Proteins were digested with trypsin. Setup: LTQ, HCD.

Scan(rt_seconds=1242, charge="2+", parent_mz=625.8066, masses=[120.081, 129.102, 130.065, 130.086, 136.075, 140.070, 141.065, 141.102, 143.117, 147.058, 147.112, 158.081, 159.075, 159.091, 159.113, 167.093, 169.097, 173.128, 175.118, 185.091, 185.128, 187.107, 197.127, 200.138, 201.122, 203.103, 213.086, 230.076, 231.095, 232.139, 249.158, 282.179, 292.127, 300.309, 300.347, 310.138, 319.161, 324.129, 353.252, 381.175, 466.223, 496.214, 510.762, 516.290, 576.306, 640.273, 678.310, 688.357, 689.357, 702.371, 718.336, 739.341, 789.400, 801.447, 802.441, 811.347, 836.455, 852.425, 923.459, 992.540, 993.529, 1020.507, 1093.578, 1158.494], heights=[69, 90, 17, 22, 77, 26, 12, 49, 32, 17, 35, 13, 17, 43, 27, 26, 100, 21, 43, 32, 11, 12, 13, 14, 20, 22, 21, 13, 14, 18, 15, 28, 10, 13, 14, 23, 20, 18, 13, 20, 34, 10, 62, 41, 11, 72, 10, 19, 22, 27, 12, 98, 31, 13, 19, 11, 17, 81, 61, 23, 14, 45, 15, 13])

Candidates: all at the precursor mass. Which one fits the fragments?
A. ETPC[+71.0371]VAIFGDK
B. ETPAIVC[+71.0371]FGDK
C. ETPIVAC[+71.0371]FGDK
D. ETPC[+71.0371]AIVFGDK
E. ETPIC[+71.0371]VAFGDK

ETPAIVC[+71.0371]FGDK (B).

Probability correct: 0.90
Matched peaks:
m/z 147.11: y1
m/z 319.16: y3
m/z 466.22: y4
m/z 640.27: y5
m/z 739.34: y6
m/z 852.43: y7
m/z 923.46: y8
m/z 1020.51: y9
m/z 510.76: y9²⁺
m/z 231.10: b2
m/z 129.10: y1-H2O
m/z 130.09: y1-NH3
m/z 213.09: b2-H2O
m/z 310.14: b3-H2O
m/z 381.18: b4-H2O
m/z 203.10: a2
m/z 282.18: int. PAI
m/z 120.08: immonium F